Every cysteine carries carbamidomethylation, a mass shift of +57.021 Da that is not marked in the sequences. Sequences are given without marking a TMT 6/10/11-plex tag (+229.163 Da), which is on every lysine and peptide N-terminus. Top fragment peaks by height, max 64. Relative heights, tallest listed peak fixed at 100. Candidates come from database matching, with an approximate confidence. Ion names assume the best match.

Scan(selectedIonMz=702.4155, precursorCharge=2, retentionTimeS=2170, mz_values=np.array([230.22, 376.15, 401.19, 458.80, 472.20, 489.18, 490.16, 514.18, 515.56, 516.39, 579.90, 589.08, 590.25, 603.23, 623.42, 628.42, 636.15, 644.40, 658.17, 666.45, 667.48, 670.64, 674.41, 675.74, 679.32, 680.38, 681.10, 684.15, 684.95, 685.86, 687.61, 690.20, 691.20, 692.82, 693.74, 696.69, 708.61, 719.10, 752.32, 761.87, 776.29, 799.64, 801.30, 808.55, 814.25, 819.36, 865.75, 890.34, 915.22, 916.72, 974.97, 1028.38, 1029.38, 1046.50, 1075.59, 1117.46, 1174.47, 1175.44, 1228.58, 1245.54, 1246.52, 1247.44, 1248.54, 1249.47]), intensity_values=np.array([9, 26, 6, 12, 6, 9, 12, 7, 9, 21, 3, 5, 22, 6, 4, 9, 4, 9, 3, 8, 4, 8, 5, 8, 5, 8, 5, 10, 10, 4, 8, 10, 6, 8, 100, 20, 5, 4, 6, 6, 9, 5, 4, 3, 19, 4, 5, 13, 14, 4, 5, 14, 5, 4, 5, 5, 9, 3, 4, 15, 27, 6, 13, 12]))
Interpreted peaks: 376.15 [y1 +K] | 489.18 [y2 +I] | 590.25 [y3 +T] | 776.29 [y5 +GE] | 890.34 [y6 +N] | 1117.46 [y8 +NL] | 401.19 [b2 +GN] | 514.18 [b3 +L] | 814.25 [b6 +NGE] | 915.22 [b7 +T] | 1028.38 [b8 +I] | 472.20 [y2-NH3] | 693.74 [prec-H2O^2] | 1029.38 [b8 13C]
Plausible peptides:
#1 GNLNGETIK: 99%
Modifications: only the fixed ones | Molecular formula: C55[13C]8H108N14[15N]2O19 | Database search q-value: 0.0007 | Organism: Mus musculus | Precursor neutral mass: 1402.816 Da | Order not fixed by the main ion series: G5-E6

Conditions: Organism: Mus musculus. Proteins were subjected to digestion with trypsin. Fragmentation by CID. The fragment scans are low resolution (about ±0.5 m/z).